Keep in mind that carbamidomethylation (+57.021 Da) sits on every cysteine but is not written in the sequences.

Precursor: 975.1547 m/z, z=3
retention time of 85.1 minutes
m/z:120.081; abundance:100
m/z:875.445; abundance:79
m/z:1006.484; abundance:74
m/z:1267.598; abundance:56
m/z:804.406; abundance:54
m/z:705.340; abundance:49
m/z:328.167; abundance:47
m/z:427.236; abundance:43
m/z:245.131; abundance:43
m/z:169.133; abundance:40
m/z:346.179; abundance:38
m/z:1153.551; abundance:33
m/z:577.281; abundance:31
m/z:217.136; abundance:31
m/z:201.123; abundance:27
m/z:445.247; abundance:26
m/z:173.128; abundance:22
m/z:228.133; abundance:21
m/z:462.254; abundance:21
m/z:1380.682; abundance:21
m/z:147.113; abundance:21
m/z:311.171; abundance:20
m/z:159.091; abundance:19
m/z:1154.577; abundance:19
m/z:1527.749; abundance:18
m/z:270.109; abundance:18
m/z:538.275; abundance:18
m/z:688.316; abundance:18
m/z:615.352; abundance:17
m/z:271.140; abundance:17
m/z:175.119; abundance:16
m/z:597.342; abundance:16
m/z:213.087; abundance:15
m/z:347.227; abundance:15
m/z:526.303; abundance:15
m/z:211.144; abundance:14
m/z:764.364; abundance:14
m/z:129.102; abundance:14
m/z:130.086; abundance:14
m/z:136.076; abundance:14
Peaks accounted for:
  147.113 y1
  347.227 y3
  462.254 y4
  577.281 y5
  705.340 y6
  804.406 y7
  875.445 y8
  1006.484 y9
  1153.551 y10
  1267.598 y11
  1380.682 y12
  1527.749 y13
  245.131 b2
  346.179 b3
  445.247 b4
  615.352 b6
  129.102 y1-H2O
  130.086 y1-NH3
  688.316 y6-NH3
  328.167 b3-H2O
  427.236 b4-H2O
  526.303 b5-H2O
  597.342 b6-H2O
  217.136 a2
  173.128 internal-TV-CO
  201.123 internal-TV
  213.087 internal-PD
  228.133 internal-LN
  270.109 internal-GPD
  311.171 internal-PVN
  120.081 Imm-F
Best candidate: LMTVVAGPDPVNTTFLNFMAVQDDTVK
Conf.: 99%
Cleavages seen: 16 of 26
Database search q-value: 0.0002
Source protein: 1-phosphatidylinositol 4,5-bisphosphate phosphodiesterase beta-3 (Plcb3, P51432)
Precursor neutral mass: 2922.442 Da
Residues the ladder does not order: L1-M2, V5-A6, G7-T14, T25-V26

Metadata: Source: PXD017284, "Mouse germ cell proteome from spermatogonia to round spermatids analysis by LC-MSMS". Species: Mus musculus. Sample details: material: male germ cells; fraction: fraction 4. Protein digestion was performed with trypsin. The spectra come from Q Exactive HF, and fragmentation was by HCD.